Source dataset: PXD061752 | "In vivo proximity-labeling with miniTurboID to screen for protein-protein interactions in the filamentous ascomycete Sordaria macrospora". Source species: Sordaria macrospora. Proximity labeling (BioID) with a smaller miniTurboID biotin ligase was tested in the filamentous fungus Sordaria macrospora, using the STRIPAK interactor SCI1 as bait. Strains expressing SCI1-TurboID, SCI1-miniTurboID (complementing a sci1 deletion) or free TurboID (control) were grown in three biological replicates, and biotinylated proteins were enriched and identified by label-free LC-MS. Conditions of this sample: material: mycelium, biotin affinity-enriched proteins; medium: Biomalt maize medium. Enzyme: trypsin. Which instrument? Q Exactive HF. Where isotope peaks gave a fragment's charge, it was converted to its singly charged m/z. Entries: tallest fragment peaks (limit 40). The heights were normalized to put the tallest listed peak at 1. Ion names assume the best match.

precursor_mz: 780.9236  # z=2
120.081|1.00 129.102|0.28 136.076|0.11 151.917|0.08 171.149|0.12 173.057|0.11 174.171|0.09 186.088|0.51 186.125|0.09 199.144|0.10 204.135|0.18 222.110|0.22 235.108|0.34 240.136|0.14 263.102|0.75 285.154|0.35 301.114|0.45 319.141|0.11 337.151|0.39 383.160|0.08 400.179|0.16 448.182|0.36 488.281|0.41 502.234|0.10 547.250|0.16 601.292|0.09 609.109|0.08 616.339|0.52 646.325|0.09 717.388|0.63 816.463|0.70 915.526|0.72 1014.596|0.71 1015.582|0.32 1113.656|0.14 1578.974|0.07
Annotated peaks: y2 = 204.135, y6 = 488.281, y8 = 616.339, y9 = 717.388, y10 = 816.463, y11 = 915.526, y12 = 1014.596, y13 = 1113.656, b2 = 263.102, b4 = 448.182, b5 = 547.250, b6 = 646.325, y1-H2O = 129.102, y2-H2O = 186.125, a2 = 235.108, internal-VV-CO = 171.149, internal-DG = 173.057, internal-GQ = 186.088, internal-VV = 199.144, internal-GQV = 285.154, internal-DGQ = 301.114, internal-DGQV = 400.179, imm F = 120.081
Peptide call: FDGQVVVVTGAGGGLGK
Confidence: 99%
Modifications: none
Molecular formula: C69H113N19O22
Theoretical neutral mass: 1559.8308 Da
Error: +1.2 ppm
Bond coverage: 9 of 16
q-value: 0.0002
Taxon: Sordaria macrospora
Measured neutral mass: 1559.833 Da
Order not fixed by the main ion series: F1-D2, G3-Q4, G10-A11, G12-L15, G16-K17